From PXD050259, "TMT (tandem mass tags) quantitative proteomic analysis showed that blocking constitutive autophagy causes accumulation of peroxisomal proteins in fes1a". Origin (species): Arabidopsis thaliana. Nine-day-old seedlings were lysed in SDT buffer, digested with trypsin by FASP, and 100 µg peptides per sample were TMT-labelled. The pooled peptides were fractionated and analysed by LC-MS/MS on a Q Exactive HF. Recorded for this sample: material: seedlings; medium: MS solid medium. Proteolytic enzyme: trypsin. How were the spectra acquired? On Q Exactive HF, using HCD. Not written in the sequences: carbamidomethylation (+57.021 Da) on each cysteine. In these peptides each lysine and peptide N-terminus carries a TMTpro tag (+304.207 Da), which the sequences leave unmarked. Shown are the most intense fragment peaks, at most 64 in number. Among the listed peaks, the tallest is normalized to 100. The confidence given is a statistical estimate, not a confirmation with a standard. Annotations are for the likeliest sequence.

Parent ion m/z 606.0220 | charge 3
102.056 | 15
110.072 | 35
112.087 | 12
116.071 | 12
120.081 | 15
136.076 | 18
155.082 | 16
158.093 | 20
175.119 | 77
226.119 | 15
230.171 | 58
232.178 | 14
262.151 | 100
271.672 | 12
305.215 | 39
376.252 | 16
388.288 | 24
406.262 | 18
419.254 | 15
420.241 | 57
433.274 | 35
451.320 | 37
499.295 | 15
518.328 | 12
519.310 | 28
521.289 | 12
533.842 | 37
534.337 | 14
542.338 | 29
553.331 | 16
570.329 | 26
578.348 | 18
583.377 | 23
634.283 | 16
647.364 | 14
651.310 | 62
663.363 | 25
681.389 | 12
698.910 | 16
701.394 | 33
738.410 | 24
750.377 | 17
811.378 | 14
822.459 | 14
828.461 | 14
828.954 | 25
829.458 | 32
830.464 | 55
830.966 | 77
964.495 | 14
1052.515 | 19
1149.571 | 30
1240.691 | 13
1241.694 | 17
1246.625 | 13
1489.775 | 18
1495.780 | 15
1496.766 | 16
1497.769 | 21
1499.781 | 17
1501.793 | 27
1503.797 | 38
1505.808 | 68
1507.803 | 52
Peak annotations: 102.056: imm E, 112.087: imm R-NH3, 136.076: imm Y, 158.093: y1-NH3, 175.119: y1, 262.151: y2, 305.215: tag ion, 420.241: b1, 521.289: b2, 533.842: b4^2+, 583.377: b5^2+, 634.283: y5-NH3, 651.310: y5, 698.910: y9^2+, 750.377: y6
Interpretation: DTLKVPYESR
Match confidence: 99%
Modifications: only the fixed ones; Elemental formula: C69[13C]14H136N16[15N]4O24; Monoisotopic mass: 1815.0387 Da; Mass error: +3.0 ppm; Share of listed intensity explained: 30%; Backbone bonds with an ion: 6 of 9; Neutral mass: 1815.044 Da; Order not fixed by the main ion series: L3-K4, P6-E8
Probable co-eluting peptide: AGHPPGAINVEMYR (3+, m/z 605.99): 433.274: b2, 570.329: b3, 811.378: y6, 1052.515: y9, 1149.571: y10, 1246.625: y11